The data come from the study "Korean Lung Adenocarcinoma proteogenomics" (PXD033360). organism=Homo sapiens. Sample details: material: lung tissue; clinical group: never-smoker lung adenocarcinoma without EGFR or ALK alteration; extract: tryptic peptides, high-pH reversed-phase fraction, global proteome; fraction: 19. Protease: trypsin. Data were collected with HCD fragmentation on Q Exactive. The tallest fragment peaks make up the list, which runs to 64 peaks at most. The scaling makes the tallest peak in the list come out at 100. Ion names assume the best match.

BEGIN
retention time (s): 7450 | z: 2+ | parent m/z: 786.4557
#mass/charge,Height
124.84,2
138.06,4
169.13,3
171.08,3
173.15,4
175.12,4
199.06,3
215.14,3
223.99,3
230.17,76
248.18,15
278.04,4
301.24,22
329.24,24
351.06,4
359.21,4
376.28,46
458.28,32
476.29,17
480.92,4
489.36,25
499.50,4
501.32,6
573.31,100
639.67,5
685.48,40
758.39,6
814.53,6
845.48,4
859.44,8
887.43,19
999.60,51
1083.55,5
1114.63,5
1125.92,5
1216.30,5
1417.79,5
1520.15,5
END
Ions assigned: 376.28 = y1 +K[TMT6plex], 489.36 = y2 +I, 685.48 = y4 +PV, 814.53 = y5 +E, 999.60 = y7 +GQ, 1114.63 = y8 +N[Deamidated], 329.24 = b1 +[TMT6plex]-V, 458.28 = b2 +E, 573.31 = b3 +N[Deamidated], 758.39 = b5 +GQ, 887.43 = b6 +E, 1083.55 = b8 +PV, 301.24 = a1, 859.44 = a6, 230.17 = cleaved tag
Rank 1: [TMT6plex]-VEN[Deamidated]GQEPVIK[TMT6plex]
Probability correct: 0.99
Alternatives: -
Modifications: a TMT 6/10/11-plex tag on the N-terminus, deamidation on N3 and a TMT 6/10/11-plex tag on K10; Molecular formula: C64[13C]8H120N14[15N]2O22; Taxon: Homo sapiens; Neutral mass: 1570.897 Da; Residues whose order the peaks leave open: G4-Q5, P7-V8